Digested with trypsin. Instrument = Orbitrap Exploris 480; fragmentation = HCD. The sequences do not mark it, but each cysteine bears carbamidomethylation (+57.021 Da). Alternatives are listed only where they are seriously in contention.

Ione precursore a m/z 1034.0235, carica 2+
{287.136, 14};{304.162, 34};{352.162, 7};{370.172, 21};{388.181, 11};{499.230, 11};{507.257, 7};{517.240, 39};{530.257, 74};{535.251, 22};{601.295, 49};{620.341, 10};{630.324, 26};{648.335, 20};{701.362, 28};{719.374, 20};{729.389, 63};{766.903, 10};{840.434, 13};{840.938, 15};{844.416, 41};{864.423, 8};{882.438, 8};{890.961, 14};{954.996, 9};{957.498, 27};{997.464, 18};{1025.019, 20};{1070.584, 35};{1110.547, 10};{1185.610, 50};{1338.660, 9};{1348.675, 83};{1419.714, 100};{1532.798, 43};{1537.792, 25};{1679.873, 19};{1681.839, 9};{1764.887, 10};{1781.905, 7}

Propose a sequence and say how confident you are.
TGGATFLAYDLIDKAPEER, very strong, 99%

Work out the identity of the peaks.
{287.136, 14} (b(4));{304.162, 34} (y(2));{352.162, 7} (unassigned);{370.172, 21} (b(5)-H2O);{388.181, 11} (b(5));{499.230, 11} (unassigned);{507.257, 7} (a(6));{517.240, 39} (b(6)-H2O);{530.257, 74} (y(4));{535.251, 22} (b(6));{601.295, 49} (y(5));{620.341, 10} (a(7));{630.324, 26} (b(7)-H2O);{648.335, 20} (b(7));{701.362, 28} (b(8)-H2O);{719.374, 20} (b(8));{729.389, 63} (y(6));{766.903, 10} (y(13)++);{840.434, 13} (y(14)++);{840.938, 15} (y(14)++ M+1);{844.416, 41} (y(7));{864.423, 8} (b(9)-H2O);{882.438, 8} (b(9));{890.961, 14} (y(15)++);{954.996, 9} (y(17)++);{957.498, 27} (y(8));{997.464, 18} (b(10));{1025.019, 20} (precursor-H2O++);{1070.584, 35} (y(9));{1110.547, 10} (b(11));{1185.610, 50} (y(10));{1338.660, 9} (b(13));{1348.675, 83} (y(11));{1419.714, 100} (y(12));{1532.798, 43} (y(13));{1537.792, 25} (b(15));{1679.873, 19} (y(14));{1681.839, 9} (unassigned);{1764.887, 10} (unassigned);{1781.905, 7} (unassigned)

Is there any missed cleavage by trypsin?
The enzyme failed to cut after K14, giving a count of 1.

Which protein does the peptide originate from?
Elongation factor Tu 2 (tuf2, Q1D776), residues 39 to 57; number of other genes with the same peptide: 1.